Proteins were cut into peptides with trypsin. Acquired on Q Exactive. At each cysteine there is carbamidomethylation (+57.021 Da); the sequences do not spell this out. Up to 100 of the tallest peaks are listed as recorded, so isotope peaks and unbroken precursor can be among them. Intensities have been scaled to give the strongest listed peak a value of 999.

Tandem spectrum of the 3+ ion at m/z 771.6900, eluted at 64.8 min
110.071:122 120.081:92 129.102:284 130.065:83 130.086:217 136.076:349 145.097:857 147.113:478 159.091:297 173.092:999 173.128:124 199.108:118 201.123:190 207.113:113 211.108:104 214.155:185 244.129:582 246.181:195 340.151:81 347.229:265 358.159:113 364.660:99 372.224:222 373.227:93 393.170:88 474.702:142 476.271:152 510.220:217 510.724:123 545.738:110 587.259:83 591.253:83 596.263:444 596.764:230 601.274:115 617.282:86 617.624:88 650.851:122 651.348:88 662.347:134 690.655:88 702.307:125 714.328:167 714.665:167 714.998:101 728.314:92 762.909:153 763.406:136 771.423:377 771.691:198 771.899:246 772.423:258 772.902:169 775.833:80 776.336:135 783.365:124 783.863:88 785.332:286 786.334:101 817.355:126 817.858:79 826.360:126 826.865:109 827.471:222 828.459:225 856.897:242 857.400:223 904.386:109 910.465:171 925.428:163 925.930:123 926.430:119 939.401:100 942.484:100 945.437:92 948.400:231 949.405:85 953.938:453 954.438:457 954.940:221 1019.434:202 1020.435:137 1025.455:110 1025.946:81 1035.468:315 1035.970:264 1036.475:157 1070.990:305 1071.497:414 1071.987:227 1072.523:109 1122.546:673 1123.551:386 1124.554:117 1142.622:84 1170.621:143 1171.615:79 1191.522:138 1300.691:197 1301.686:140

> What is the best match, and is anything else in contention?
TAAYGHFGRDDPDFTWETVK (almost certain)

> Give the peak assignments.
* 173.092 = b2
* 145.097 = a2
* 1122.546 = y9
* 244.129 = b3
* 147.113 = y1
* 954.438 = y16²⁺ 13C
* 953.938 = y16²⁺
* 596.263 = b11²⁺
* 1071.497 = y18²⁺ 13C
* 1123.551 = y9 13C
* 136.076 = imm. Y
* 1035.468 = y17²⁺
* 1070.990 = y18²⁺
* 159.091 = imm. W
* 129.102 = y1-H2O
* 347.229 = y3
* 1035.970 = y17²⁺ 13C
* 856.897 = y14²⁺
* 596.764 = b11²⁺ 13C
* 857.400 = y14²⁺ 13C
* 954.940 = y16²⁺ 13C2
* 130.086 = y1-NH3
* 771.691 = p³⁺
* 246.181 = y2
* 201.123 = int. TV
* 910.465 = y7
* 714.665 = y18³⁺ 13C
* 714.328 = y18³⁺
* 925.428 = y15²⁺
* 1036.475 = y17²⁺ 13C2
* 476.271 = y4
* 1191.522 = b11
* 776.336 = b14²⁺ 13C
* 662.347 = y5
* 826.360 = b15²⁺
* 817.355 = b15-H2O²⁺
* 702.307 = b13²⁺
* 173.128 = int. TV-CO
* 783.365 = y13²⁺
* 925.930 = y15²⁺ 13C
* 110.071 = imm. H
* 926.430 = y15²⁺ 13C2
* 1124.554 = y9 13C2
* 601.274 = b6
* 826.865 = b15²⁺ 13C
* 714.998 = y18³⁺ 13C2
* 120.081 = imm. F
* 690.655 = y17³⁺
* 783.863 = y13²⁺ 13C
* 587.259 = b11-H2O²⁺
* 775.833 = b14²⁺
* 817.858 = b15-H2O²⁺ 13C